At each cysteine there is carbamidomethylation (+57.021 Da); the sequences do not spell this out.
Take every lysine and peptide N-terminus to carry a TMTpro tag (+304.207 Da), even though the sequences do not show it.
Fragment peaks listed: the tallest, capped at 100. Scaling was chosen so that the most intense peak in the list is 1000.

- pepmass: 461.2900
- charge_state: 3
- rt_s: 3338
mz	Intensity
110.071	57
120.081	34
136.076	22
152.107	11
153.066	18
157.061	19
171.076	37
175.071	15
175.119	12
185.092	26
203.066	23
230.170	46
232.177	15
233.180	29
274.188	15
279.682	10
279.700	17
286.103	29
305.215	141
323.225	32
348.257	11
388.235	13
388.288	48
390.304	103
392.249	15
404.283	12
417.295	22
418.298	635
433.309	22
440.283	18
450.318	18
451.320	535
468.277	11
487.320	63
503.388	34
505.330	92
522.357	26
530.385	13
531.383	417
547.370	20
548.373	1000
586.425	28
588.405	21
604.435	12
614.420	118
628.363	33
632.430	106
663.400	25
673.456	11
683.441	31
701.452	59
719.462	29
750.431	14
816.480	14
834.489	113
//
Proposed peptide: LLTSDPK, 0.99
Formula: C50[13C]14H110N10[15N]4O18
Error: +0.6 ppm
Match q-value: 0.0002
Precursor neutral mass: 1380.848 Da
Fragment ions: 451.320 is y1+ +K, 548.373 is y2+ +P, 663.400 is y3+ +D, 750.431 is y4+ +S, 418.298 is b1+ +L, 531.383 is b2+ +L, 632.430 is b3+ +T, 719.462 is b4+ +S, 834.489 is b5+ +D, 433.309 is y1-H2O+, 614.420 is b3-H2O+, 701.452 is b4-H2O+, 816.480 is b5-H2O+, 390.304 is a1+, 503.388 is a2+, 604.435 is a3+, 175.071 is int. SD-CO, 203.066 is int. SD, 305.215 is intact tag

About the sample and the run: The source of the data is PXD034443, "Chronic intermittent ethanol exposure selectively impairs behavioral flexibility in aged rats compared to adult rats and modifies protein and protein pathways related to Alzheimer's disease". Sample species: Rattus norvegicus. Conditions of this sample: material: hippocampus; time: aged (70 weeks old at start); tmt mix: ethanol gavage and water gavage rats; fraction: 12. Digestion protease: trypsin. Acquired on Q Exactive HF.